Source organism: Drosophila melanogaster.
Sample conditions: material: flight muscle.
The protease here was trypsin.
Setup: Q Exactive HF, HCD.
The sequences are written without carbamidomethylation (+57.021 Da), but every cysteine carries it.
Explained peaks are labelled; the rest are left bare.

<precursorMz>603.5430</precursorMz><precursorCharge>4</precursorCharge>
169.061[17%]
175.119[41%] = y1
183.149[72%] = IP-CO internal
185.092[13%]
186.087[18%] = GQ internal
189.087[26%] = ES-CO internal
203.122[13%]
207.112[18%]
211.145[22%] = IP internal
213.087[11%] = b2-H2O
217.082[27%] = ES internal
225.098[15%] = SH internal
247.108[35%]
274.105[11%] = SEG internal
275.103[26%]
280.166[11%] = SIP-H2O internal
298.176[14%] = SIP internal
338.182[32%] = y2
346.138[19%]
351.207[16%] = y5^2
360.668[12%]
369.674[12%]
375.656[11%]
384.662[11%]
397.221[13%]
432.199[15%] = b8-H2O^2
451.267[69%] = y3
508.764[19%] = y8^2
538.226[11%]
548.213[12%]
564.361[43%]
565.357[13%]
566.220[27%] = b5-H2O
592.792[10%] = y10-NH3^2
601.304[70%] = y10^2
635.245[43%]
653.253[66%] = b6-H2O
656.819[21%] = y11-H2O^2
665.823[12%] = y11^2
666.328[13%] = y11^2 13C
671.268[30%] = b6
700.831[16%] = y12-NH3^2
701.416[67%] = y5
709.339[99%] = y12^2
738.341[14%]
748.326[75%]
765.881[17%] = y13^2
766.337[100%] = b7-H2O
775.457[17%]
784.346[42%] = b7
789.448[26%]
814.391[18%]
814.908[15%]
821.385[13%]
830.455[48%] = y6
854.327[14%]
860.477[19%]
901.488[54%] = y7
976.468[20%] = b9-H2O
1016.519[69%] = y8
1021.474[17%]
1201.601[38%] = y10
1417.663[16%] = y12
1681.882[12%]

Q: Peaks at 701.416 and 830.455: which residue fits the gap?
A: The gap amounts to 129.039; the matching residue is glutamate (E) at residue mass 129.043.

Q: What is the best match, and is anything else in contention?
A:
1. ETESHSIPISEGQDAEHILYR (very strong, 99%)

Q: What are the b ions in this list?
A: b6 and b7.